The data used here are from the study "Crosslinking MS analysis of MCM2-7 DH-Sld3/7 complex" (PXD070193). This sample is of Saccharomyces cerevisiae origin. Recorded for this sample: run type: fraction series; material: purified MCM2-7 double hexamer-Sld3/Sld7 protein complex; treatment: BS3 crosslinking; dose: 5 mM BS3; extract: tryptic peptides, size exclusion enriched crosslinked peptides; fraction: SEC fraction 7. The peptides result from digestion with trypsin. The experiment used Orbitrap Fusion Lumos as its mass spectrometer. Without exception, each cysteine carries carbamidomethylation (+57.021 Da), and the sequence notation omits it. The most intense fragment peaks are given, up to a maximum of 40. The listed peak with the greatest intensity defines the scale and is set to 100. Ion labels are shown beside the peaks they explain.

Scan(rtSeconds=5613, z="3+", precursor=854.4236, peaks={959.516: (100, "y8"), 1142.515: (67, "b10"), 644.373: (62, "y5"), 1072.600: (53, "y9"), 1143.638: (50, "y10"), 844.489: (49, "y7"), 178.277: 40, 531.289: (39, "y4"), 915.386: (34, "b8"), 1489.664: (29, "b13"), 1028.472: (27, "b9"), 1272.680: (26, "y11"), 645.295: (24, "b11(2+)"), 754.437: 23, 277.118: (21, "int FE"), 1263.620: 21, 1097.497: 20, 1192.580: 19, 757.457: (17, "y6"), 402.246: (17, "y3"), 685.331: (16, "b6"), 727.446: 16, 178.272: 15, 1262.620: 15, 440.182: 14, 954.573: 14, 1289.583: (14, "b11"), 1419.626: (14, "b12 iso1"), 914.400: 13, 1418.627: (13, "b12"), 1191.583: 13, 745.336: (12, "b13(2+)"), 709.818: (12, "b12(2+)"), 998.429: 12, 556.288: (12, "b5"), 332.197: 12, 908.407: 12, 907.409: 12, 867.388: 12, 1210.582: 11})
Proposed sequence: HLSFAEN(+0.98)DLNFEAIDSLIENLR
ID confidence: 85%
Competing matches: HLSFAENDLN(+0.98)FEAIDSLIENLR, probability 5%
The doubt is over which residue is modified.
Calculated mass: 2560.2445 Da; Matched intensity: 71%; Backbone bonds with an ion: 14 of 21; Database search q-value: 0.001; Protein match: DDK kinase regulatory subunit DBF4 (DBF4, P32325); Organism: Saccharomyces cerevisiae; Measured neutral mass: 2560.249 Da; Order taken from the database: H1-A5, N7-D8, N20-R22